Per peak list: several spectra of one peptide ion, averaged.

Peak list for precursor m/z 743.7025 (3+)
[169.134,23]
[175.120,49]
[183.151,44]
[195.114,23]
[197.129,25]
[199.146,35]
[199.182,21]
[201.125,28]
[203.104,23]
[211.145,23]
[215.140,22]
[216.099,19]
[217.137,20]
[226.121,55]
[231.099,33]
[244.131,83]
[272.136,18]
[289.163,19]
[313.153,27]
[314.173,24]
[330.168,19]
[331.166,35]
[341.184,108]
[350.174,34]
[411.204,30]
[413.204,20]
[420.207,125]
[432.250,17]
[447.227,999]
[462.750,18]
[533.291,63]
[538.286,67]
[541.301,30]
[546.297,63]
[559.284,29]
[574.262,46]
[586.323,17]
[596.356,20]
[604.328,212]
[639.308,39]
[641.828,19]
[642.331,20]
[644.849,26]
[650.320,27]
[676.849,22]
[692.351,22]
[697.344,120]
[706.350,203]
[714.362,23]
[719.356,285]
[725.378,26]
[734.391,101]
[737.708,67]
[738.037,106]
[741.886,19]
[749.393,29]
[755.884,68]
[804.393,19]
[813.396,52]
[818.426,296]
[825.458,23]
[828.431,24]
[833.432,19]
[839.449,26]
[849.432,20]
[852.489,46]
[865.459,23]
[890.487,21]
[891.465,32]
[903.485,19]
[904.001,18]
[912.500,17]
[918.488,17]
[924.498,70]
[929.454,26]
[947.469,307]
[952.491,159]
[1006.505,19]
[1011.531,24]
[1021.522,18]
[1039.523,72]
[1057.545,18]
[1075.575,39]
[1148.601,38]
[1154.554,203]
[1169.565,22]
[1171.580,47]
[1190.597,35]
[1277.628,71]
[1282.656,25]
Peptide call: GGTSDRPAPISDKEVDAIMNR - 99%
Mods: none; Intensity explained: 58%; Cleavages seen: 13 of 20; Protein: Transcription termination/antitermination protein NusG (nusG, P0AFG0); Residues: 94-114; Taxon: Escherichia coli; Stretches of unproven order: G1-T3, S4-R6, P7-I10
Assigned peaks: y1 at 175.12, int(PI-28) at 183.15, int(IS) at 201.13, int(PI) at 211.15, b3 at 216.10, int(DK) at 244.13, y2-17 at 272.14, y2 at 289.16, int(SDK-18) at 313.15, int(SDK) at 331.17, b9-18^2 at 411.20, int(PISD) at 413.20, y3 at 420.21, y4 at 533.29, y9^2 at 538.29, int(PISDK) at 541.30, b6 at 574.26, y5 at 604.33, b13^2 at 641.83, b13^2 isotope at 642.33, b14-18^2 at 697.34, b14^2 at 706.35, y6 at 719.36, precursor-18^3 at 737.71, precursor-17^3 at 738.04, b15^2 at 755.88, b16-18^2 at 804.39, b16^2 at 813.40, y7 at 818.43, y15^2 at 828.43, a10 at 924.50, y8-18 at 929.45, y8 at 947.47, b10 at 952.49, a11 at 1011.53, b11-18 at 1021.52, b11 at 1039.52, y9-18 at 1057.55, y9 at 1075.58, b12 at 1154.55, y10 at 1190.60, y11 at 1277.63, b13 at 1282.66

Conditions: Species: Escherichia coli. The technique used to fragment the peptides was HCD.